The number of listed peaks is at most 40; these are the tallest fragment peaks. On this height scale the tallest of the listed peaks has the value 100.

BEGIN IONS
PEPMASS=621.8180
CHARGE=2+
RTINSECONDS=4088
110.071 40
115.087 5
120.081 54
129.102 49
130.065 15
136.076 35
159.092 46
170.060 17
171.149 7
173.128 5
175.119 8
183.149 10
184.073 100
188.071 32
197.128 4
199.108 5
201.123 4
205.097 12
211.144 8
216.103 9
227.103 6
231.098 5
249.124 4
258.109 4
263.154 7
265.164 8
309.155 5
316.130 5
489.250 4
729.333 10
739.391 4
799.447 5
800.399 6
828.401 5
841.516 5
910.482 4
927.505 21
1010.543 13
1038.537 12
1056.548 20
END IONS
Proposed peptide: WEQERVPLW (prob. 0.99)
Molecular formula: C59H83N15O15
Error: +1.7 ppm
Protein match: Phosphatidylinositol 4-kinase beta (PI4KB, Q9UBF8)
Position in protein: 586-594
Measured neutral mass: 1241.621 Da
Peak annotations: imm W (159.092), y7 (927.505), y8 (1056.548), a8 (1010.543), y1 (205.097), b8 (1038.537), b5 (729.333), b6 (828.401), y6 (799.447), b2 (316.130), y7-NH3 (910.482)

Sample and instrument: The analysed material came from Homo sapiens. Sample details: material: lung tumor tissue; clinical group: non-small cell lung carcinoma; extract: MHC class I immunoprecipitation (W6/32), eluted peptides. Enzyme: none (no digestion step). The measurements were made on orbitrap.